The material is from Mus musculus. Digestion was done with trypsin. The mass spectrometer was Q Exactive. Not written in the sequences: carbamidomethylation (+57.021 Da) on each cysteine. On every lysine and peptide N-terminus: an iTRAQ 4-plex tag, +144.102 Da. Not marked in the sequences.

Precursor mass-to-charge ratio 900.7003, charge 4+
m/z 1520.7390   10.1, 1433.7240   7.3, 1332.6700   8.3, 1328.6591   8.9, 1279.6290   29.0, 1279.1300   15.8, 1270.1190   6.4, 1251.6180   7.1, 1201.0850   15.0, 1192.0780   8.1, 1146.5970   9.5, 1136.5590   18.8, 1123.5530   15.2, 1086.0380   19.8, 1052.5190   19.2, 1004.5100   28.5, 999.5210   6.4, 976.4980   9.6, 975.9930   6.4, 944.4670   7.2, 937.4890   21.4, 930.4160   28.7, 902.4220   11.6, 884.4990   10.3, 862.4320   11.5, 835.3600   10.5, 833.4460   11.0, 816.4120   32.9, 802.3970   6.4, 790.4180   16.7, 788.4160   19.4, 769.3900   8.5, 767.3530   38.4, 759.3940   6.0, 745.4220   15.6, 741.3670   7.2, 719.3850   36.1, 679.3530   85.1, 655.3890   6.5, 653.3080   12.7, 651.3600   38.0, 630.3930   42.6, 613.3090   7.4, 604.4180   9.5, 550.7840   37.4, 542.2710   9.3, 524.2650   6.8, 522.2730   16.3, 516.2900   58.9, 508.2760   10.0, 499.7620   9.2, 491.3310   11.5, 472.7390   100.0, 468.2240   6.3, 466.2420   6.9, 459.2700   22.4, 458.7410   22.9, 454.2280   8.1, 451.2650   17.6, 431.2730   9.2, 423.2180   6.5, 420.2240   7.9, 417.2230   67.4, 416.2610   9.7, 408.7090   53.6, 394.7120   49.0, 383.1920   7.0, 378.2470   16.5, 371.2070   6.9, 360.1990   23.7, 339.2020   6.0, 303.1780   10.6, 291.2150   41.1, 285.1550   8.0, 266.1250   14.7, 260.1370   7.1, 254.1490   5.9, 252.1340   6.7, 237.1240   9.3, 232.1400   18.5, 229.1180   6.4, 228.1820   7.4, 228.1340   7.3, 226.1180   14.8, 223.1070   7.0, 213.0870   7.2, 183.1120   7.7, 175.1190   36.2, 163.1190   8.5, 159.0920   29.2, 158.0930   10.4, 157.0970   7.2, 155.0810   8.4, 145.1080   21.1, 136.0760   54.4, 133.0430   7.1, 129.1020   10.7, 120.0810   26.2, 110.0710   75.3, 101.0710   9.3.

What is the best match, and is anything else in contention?
1) SQVGYHQVGVETYGGGIWSTWFDRDLTLAGR: 99%

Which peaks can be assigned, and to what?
{"y1+": 175.1190, "y3+": 303.1780, "y4+": 416.2610, "y6+": 630.3930, "y7+": 745.4220, "y8++": 451.2650, "y13++": 769.3900, "y14++": 862.4320, "y17++": 975.9930, "y18++": 1004.5100, "y19++": 1086.0380, "y20++": 1136.5590, "y21++": 1201.0850, "y23++": 1279.1300, "b1+": 232.1400, "b2+": 360.1990, "b3+": 459.2700, "b4+": 516.2900, "b5+": 679.3530, "b6+": 816.4120, "b6++": 408.7090, "b7+": 944.4670, "b7++": 472.7390, "b8++": 522.2730, "b9++": 550.7840, "b11+": 1328.6591, "b29+++": 1123.5530, "y1-NH3+": 158.0930, "y8-NH3+": 884.4990, "y9-NH3+": 999.5210, "y10-NH3+": 1146.5970, "y11-NH3+": 1332.6700, "y12-NH3+": 1433.7240, "y13-NH3+": 1520.7390, "y21-H2O++": 1192.0780, "y23-H2O++": 1270.1190, "b9-NH3++": 542.2710, "a3+": 431.2730, "a5+": 651.3600, "a6+": 788.4160, "int VG-CO": 129.1020, "int VG": 157.0970, "int QV": 228.1340, "int VE": 229.1180, "int HQ": 266.1250, "int QVG": 285.1550, "immonium Q": 101.0710, "immonium H": 110.0710, "immonium F": 120.0810, "immonium Y": 136.0760, "immonium W": 159.0920, "tag ion": 145.1080, "y17++ iso1": 976.4980, "y23++ iso1": 1279.6290}

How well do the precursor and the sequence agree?
+0.2 ppm, based on a calculated m/z of 900.7002.

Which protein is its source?
Aspartyl aminopeptidase (Dnpep, Q9Z2W0), residues 107 to 137; number of other genes with the same peptide: 1.

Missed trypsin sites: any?
n = 1; after R24.

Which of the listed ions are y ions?
y1, y3, y4, y6, y7, y8, y13, y14, y17, y18, y19, y20, y21 and y23.